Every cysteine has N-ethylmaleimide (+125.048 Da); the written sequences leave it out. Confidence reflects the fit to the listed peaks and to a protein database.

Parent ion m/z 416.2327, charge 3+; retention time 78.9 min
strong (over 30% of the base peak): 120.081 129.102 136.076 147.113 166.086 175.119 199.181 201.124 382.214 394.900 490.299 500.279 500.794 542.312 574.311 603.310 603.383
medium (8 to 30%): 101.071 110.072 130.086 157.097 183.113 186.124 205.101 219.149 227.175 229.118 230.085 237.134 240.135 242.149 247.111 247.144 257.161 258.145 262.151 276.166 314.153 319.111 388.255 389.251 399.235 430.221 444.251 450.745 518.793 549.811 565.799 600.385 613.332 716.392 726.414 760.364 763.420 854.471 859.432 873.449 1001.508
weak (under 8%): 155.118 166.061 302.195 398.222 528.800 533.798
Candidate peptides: {"VM[Oxidation]ILRDDIQK": "99%"}
PTMs: oxidation on M2
Calculated mass: 1245.6751 Da
Precursor mass error: +0.9 ppm
Matched intensity: 38%
Neutral mass: 1245.676 Da
Peak identities: 147.113 y1; 388.255 y3; 444.251 y7^2; 500.794 y8^2; 574.311 y9^2; 247.111 b2; 859.432 b7; 430.221 b7^2; 129.102 y1-H2O; 130.086 y1-NH3; 257.161 y2-H2O; 258.145 y2-NH3; 542.312 y9-CH4SO^2; 565.799 y9-NH3^2; 183.113 b2-CH4SO; 394.900 precursor-CH4SO^3; 101.071 immonium Q

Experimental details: The specimen is from Drosophila melanogaster. Recorded for this sample: strain: S2R+; material: cells; genotype: control knockdown (lacZ dsRNA). Cleavage enzyme: trypsin. Spectra were recorded on Q Exactive Plus using HCD fragmentation.